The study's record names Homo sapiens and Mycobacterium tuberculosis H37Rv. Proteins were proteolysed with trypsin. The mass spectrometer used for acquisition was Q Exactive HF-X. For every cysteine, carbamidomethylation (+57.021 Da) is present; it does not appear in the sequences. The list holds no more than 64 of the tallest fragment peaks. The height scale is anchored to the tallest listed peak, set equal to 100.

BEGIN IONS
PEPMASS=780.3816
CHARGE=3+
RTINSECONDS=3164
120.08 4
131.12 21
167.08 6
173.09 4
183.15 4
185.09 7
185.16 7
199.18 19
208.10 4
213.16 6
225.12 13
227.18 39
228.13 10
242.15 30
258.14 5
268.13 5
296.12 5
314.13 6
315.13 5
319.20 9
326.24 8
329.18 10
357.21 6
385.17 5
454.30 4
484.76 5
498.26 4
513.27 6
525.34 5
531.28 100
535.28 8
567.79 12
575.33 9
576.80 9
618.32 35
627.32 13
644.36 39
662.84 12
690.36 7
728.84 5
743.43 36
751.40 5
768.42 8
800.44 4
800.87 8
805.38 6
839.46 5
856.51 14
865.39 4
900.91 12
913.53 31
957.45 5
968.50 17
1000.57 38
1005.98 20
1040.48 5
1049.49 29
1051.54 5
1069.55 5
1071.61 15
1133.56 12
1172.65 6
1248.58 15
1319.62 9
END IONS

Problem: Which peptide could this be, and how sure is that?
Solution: LQSPLAEGSHADGSAIDDTWLR
Probability correct: 99%

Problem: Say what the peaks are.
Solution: 225.12 b2-NH3, 242.15 b2, 329.18 b3, 575.33 y4, 690.36 y5, 728.84 y13++, 800.87 y15++, 805.38 y6, 865.39 y16++, 900.91 y17++, 957.45 y18++, 1005.98 y19++, 1040.48 y20-H2O++, 1049.49 y20++, 1133.56 y10, 1248.58 y11, 1319.62 y12

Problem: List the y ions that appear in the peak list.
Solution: y4, y5, y6, y10, y11, y12, y13, y15, y16, y17, y18, y19 and y20.

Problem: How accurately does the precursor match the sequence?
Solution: Calculation gives m/z 780.3803, hence an error of +1.7 ppm.

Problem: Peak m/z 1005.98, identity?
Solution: You are looking at y19++ at m/z 1005.98, which corresponds to the last 19 residues (PLAEGSHADGSAIDDTWLR), charge 2+.